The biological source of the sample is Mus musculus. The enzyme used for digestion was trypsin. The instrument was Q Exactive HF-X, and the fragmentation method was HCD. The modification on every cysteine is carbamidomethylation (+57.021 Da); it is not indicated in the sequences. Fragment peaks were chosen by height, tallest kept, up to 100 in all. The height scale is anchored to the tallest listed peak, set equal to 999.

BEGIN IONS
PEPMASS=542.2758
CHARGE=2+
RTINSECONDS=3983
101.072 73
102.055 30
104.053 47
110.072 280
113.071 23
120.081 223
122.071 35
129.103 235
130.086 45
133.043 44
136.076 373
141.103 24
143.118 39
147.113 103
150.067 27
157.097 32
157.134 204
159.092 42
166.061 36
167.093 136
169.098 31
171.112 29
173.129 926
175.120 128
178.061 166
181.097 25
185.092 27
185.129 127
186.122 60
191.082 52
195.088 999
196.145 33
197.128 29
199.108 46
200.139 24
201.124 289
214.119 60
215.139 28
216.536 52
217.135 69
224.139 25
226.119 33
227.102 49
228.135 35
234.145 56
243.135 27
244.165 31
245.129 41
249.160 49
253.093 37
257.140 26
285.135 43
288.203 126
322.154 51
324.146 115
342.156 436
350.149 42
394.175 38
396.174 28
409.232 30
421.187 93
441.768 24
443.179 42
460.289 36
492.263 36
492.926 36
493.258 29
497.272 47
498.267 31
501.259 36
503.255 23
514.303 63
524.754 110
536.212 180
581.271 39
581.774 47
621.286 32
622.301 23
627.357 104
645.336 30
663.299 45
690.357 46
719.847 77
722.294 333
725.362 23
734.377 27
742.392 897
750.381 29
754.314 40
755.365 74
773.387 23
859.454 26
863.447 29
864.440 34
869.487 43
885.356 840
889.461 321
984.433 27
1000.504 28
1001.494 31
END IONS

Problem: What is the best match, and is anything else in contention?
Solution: GHFPMPELR, 99%

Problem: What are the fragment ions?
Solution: 102.06 [Imm-E] | 104.05 [Imm-M] | 110.07 [Imm-H] | 120.08 [Imm-F] | 167.09 [a2] | 175.12 [y1] | 195.09 [b2] | 288.20 [y2] | 324.15 [b3-H2O] | 342.16 [b3] | 497.27 [y4-NH3] | 514.30 [y4] | 645.34 [y5] | 725.36 [y6-NH3] | 742.39 [y6] | 889.46 [y7]
Another precursor seems to contribute: TVYWDRDM [z=2] - 201.12 [b2] | 421.19 [y3] | 536.21 [y4] | 722.29 [y5] | 885.36 [y6]